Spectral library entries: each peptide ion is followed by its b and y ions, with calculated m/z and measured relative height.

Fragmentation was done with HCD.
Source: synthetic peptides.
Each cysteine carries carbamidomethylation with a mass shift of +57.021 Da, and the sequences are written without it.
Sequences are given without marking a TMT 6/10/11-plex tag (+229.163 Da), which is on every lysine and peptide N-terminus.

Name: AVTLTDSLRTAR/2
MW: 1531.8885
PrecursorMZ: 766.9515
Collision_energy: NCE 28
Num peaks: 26
175.119 38 y1
246.156 6 y2
301.207 67 b1
347.204 14 y3
352.214 3 y6^2+
400.276 46 b2
501.323 33 b3
503.305 6 y4
567.317 4 y10^2+
593.853 12 b9^2+
614.407 22 b4
616.389 4 y5
616.852 4 y11^2+
644.377 17 b10^2+
679.896 31 b11^2+
703.421 57 y6
715.455 16 b5
818.448 5 y7
830.482 100 b6
917.514 14 b7
919.496 9 y8
1030.598 7 b8
1032.580 6 y9
1133.627 15 y10
1186.699 4 b9
1232.696 7 y11

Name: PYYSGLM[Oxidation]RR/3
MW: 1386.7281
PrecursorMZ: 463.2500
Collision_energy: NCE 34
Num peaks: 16
166.114 8 y2^2+
175.119 57 y1
239.631 2 y3^2+
296.173 2 y4^2+
324.684 2 y5^2+
327.223 2 b1
331.220 4 y2
368.200 2 y6^2+
478.255 2 y3
490.286 100 b2
531.263 2 y8^2+
607.315 10 b8^2+
653.350 32 b3
740.382 6 b4
797.403 21 b5
910.487 3 b6

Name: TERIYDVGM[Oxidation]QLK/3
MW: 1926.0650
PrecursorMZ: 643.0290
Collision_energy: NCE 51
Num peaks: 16
308.684 50 b3^2+
331.218 32 b1
376.276 100 y1
446.758 9 b5^2+
460.260 51 b2
489.360 42 y2
504.272 85 b6^2+
553.806 4 b7^2+
582.317 14 b8^2+
616.362 15 b3
617.418 12 y3
729.446 4 b4
892.509 5 b5
1007.536 38 b6
1106.604 4 b7
1163.626 7 b8

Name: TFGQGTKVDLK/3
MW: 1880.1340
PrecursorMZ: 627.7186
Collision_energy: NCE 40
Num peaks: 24
331.218 39 b1
376.276 39 y1
478.286 17 b2
489.360 100 y2
530.860 7 y5^2+
535.308 14 b3
581.384 6 y6^2+
589.850 19 b7^2+
604.387 31 y3
609.895 14 y7^2+
639.385 6 b8^2+
663.366 18 b4
673.924 7 y8^2+
696.898 64 b9^2+
702.435 19 y9^2+
703.455 23 y4
720.388 10 b5
753.440 4 b10^2+
775.969 22 y10^2+
821.435 10 b6
1060.713 5 y5
1178.693 1 b7
1218.782 3 y7
1392.789 5 b9

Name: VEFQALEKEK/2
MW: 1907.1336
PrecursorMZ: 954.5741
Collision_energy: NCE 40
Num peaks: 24
329.239 72 b1
376.276 51 y1
458.281 100 b2
505.318 24 y2
552.855 4 y5^2+
588.374 4 y6^2+
605.350 36 b3
702.419 3 b8^2+
725.937 3 y8^2+
733.408 50 b4
766.940 3 b9^2+
790.458 3 y9^2+
804.445 34 b5
862.576 25 y3
917.529 15 b6
991.619 11 y4
1046.572 11 b7
1104.703 8 y5
1175.740 11 y6
1303.799 3 y7
1403.830 3 b8
1450.867 3 y8
1532.872 2 b9
1579.910 2 y9

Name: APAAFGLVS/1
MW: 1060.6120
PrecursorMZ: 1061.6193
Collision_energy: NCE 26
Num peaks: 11
301.207 48 b1
398.260 3 b2
469.297 22 b3
522.292 2 y5
540.334 51 b4
593.329 1 y6
687.403 49 b5
744.424 32 b6
761.419 53 y8
857.508 86 b7
956.577 100 b8

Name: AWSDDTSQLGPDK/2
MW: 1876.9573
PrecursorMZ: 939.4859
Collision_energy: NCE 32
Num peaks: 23
301.207 47 b1
376.276 100 y1
487.287 26 b2
491.303 3 y2
574.319 11 b3
588.355 37 y3
645.377 87 y4
689.346 42 b4
758.461 32 y5
804.373 57 b5
886.520 7 y6
905.420 13 b6
973.552 15 y7
992.452 15 b7
1074.599 30 y8
1120.511 35 b8
1189.626 23 y9
1233.595 31 b9
1290.616 17 b10
1304.653 7 y10
1391.685 13 y11
1502.696 23 b12
1577.765 12 y12

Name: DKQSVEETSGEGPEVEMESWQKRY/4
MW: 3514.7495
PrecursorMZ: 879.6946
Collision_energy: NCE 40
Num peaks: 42
338.182 10 y2
345.197 54 b1
351.731 12 b2^2+
412.253 3 y4^2+
415.760 37 b3^2+
459.276 88 b4^2+
505.293 5 y5^2+
508.811 45 b5^2+
548.809 26 y6^2+
573.332 100 b6^2+
604.305 5 y12^3+
637.853 69 b7^2+
678.850 22 y8^2+
688.377 34 b8^2+
695.440 7 y3
702.455 5 b2
731.893 20 b9^2+
743.372 15 y9^2+
760.404 34 b10^2+
792.906 18 y10^2+
823.499 9 y4
824.925 34 b11^2+
830.514 9 b3
853.436 37 b12^2+
857.427 6 y11^2+
905.953 14 y12^2+
917.546 11 b4
934.464 23 y13^2+
966.484 15 b14^2+
1009.578 4 y5
1016.614 5 b5
1027.496 9 y15^2+
1071.012 12 y16^2+
1096.610 18 y6
1121.536 17 y17^2+
1145.657 8 b6
1225.653 8 y7
1250.579 5 y19^2+
1274.699 9 b7
1356.693 13 y8
1485.736 11 y9
1584.804 4 y10

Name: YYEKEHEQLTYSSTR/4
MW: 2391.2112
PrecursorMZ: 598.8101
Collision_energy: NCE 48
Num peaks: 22
175.119 34 y1
276.167 7 y2
363.199 9 y3
393.234 25 b1
436.904 12 b6^3+
450.231 27 y4
479.919 9 b7^3+
521.802 47 b4^2+
522.605 4 b8^3+
556.297 16 b2
586.324 100 b5^2+
613.294 22 y5
654.853 16 b6^2+
685.339 14 b3
714.342 23 y6
719.374 7 b7^2+
783.404 4 b8^2+
827.426 9 y7
955.484 4 y8
1015.517 3 b12^2+
1084.527 2 y9
1171.640 1 b5

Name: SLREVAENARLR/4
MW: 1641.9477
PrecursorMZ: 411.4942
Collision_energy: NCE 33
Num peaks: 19
175.119 77 y1
258.174 16 y4^2+
288.203 59 y2
293.697 29 b3^2+
315.196 96 y5^2+
317.202 42 b1
358.219 32 b4^2+
379.717 15 y6^2+
407.753 37 b5^2+
415.236 91 y7^2+
430.286 35 b2
443.271 74 b6^2+
452.591 32 b10^3+
464.770 72 y8^2+
490.286 19 b11^3+
507.793 100 b7^2+
529.291 51 y9^2+
564.814 51 b8^2+
600.333 32 b9^2+

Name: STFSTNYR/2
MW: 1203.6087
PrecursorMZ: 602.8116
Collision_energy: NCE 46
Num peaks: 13
175.119 100 y1
317.202 37 b1
338.182 20 y2
418.250 68 b2
452.225 9 y3
553.273 7 y4
565.318 46 b3
640.305 8 y5
652.350 40 b4
753.398 13 b5
787.373 7 y6
867.441 9 b6
888.421 5 y7

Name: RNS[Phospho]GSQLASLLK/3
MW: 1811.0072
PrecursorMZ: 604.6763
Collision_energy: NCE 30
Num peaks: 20
193.639 2 b1^2+
250.661 5 b2^2+
334.160 16 b3^2+
376.276 71 y1
386.271 2 b1
406.187 13 b5^2+
470.216 49 b6^2+
489.360 87 y2
526.758 80 b7^2+
562.277 100 b8^2+
602.444 33 y3
605.793 15 b9^2+
662.335 14 b10^2+
689.476 69 y4
718.877 15 b11^2+
760.513 46 y5
873.597 14 y6
1001.656 4 y7
1123.546 2 b8
1145.709 6 y9

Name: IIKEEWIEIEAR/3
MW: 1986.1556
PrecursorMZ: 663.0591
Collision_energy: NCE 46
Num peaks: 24
175.119 96 y1
246.156 69 y2
343.254 70 b1
375.199 10 y3
407.302 9 b3^2+
456.338 30 b2
471.823 30 b4^2+
488.283 38 y4
536.344 100 b5^2+
617.325 18 y5
629.384 58 b6^2+
685.926 22 b7^2+
730.409 21 y6
750.447 25 b8^2+
766.420 5 y10^2+
813.596 3 b3
822.962 5 y11^2+
907.029 2 b11^2+
916.489 41 y7
942.639 3 b4
1045.531 20 y8
1071.681 12 b5
1174.574 16 y9
1257.761 3 b6

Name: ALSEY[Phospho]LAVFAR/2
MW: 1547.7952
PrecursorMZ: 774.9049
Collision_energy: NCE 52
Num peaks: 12
175.119 99 y1
246.156 23 y2
301.207 100 b1
393.224 16 y3
414.291 48 b2
492.293 8 y4
501.323 35 b3
563.330 6 y5
630.366 92 b4
676.414 3 y6
873.396 24 b5
986.480 4 b6